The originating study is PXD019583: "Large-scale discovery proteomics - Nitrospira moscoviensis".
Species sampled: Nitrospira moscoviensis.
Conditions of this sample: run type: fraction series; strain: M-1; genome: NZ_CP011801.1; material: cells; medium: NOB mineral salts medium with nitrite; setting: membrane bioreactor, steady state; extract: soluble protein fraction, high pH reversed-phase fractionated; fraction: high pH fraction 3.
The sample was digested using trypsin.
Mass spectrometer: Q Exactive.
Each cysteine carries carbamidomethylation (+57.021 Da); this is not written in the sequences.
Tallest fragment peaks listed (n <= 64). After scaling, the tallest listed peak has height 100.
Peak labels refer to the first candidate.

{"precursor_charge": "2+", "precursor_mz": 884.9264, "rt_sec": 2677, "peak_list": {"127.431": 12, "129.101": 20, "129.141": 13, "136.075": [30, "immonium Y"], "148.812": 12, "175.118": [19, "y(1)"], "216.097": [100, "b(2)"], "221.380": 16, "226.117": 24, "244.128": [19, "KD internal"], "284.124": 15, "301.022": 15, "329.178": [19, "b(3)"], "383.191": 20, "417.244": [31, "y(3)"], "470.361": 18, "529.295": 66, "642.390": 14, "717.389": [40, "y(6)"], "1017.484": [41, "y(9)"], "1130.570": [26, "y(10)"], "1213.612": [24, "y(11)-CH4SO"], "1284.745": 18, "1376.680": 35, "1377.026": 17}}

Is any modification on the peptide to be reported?
Yes, list oxidation on M5.

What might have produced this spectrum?
SQIYM(ox)INADGKDLER (prob. 99%)

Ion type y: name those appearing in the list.
y1, y3, y6, y9 and y10.